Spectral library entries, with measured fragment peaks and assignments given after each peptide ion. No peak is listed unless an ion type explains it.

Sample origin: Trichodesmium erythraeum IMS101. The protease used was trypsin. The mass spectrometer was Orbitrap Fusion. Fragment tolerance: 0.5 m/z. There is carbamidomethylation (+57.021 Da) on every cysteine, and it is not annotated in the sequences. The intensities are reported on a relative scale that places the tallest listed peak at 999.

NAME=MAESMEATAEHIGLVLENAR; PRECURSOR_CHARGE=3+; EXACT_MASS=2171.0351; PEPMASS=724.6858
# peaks
175.10;420 y1,
203.11;271 b2,
332.07;150 b3,
360.20;109 y3,
419.11;117 b4,
489.21;82 y4,
561.26;116 y10^2,
602.27;185 y5,
701.32;171 y6,
702.33;96 y6 isotope,
712.34;103 y13^2,
747.35;77 y14^2,
811.90;97 y15^2,
814.44;90 y7,
871.46;999 y8,
872.46;532 y8 isotope,
877.89;101 y16^2,
921.42;135 y17^2,
984.53;399 y9,
985.87;106 y18^2,
1021.46;84 y19^2,
1121.58;326 y10,
1122.59;219 y10 isotope,
1250.60;182 y11,
1251.58;123 y11 isotope,
1321.66;104 y12,
1322.65;80 y12 isotope
//
Reliability: very strong

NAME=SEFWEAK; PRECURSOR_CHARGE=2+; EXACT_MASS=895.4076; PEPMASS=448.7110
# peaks
129.15;164 y1-H2O,
147.08;198 y1,
159.10;201 imm(W),
189.09;999 a2,
199.08;80 b2-H2O,
201.16;77 y2-NH3,
217.12;387 b2,
218.16;584 y2,
346.17;101 b3-H2O,
347.13;245 y3,
533.29;411 y4,
534.21;187 y4 isotope,
680.32;420 y5
//
Reliability: very strong

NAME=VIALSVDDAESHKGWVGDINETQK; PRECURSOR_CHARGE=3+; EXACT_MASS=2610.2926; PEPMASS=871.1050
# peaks
185.16;999 a2,
213.12;789 b2,
275.21;119 y2,
284.19;709 b3,
376.19;182 y3,
505.23;125 y4,
619.30;231 y5,
732.41;300 y6,
733.39;172 y6 isotope,
800.40;131 y14^2 or y22^3,
900.38;178 y16^2,
904.39;375 y8,
905.39;198 y8 isotope,
957.88;114 y17^2,
1003.42;227 y9,
1004.46;176 y9 isotope,
1015.41;221 y18^2,
1064.94;151 y19^2,
1108.44;484 y20^2,
1164.97;138 y21^2,
1191.51;142 y22-NH3^2 or y22-H2O^2,
1200.49;345 y22^2,
1246.55;382 y11,
1247.51;347 y11 isotope,
1374.62;148 y12,
1375.58;129 y12 isotope
//
Reliability: very strong

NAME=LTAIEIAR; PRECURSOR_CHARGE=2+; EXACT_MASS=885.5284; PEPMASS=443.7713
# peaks
157.18;131 y1-H2O,
175.13;470 y1,
187.15;322 a2,
197.14;371 b2-H2O,
215.18;176 b2,
229.17;127 y2-NH3,
268.15;196 b3-H2O,
359.20;273 y3,
488.26;488 y4,
489.24;169 y4 isotope,
601.34;501 y5,
602.30;230 y5 isotope,
672.34;999 y6,
673.40;556 y6 isotope,
756.42;97 y7-NH3,
773.38;564 y7
//
Reliability: very strong